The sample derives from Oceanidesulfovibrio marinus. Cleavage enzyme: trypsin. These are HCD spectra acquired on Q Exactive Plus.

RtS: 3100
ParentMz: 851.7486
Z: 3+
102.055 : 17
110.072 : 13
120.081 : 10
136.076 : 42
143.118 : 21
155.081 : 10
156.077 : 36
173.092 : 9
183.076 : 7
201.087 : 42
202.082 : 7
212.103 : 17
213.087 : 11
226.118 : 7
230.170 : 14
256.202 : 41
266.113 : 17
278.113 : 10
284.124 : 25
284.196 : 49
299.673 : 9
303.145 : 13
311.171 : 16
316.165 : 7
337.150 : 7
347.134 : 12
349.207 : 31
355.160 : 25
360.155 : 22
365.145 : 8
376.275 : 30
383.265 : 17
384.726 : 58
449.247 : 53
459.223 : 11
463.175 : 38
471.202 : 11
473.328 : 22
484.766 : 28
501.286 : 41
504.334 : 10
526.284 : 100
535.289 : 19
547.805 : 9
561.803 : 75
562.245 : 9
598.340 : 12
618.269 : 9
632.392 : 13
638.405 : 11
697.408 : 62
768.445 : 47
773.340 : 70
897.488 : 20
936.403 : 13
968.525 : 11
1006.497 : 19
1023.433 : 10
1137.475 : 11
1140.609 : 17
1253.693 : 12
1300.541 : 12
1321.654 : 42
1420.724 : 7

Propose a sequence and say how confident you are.
(+229.16)-GVDPVAEATAIYNSYPNVC(+57.02)FH
ID confidence: 0.99
Runners-up: none

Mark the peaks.
y6 at 773.34, b5 at 697.41, b6 at 768.45, immonium Y at 136.08, b3 at 501.29, y3 at 463.18, y1 at 156.08, b7 at 897.49, b10 at 1140.61, immonium E at 102.06, internal PNV at 311.17, whole tag at 230.17, y7 at 936.40, y2 at 303.15, immonium H at 110.07, y10 at 1300.54, b4 at 598.34, internal YNS-H2O at 347.13, b11 at 1253.69, y9 at 1137.48, b8 at 968.53, internal PNVC(+57.02) at 471.20, immonium F at 120.08, y8 at 1023.43, y4 at 562.25, internal PNVC(+57.02)F at 618.27, internal YNS at 365.15

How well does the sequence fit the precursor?
The calculated m/z equals 851.7476; accordingly, the error equals +1.2 ppm.

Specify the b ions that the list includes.
b3, b4, b5, b6, b7, b8, b10 and b11.

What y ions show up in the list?
y1, y2, y3, y4, y6, y7, y8, y9 and y10.

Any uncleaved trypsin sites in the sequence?
No missed cleavages.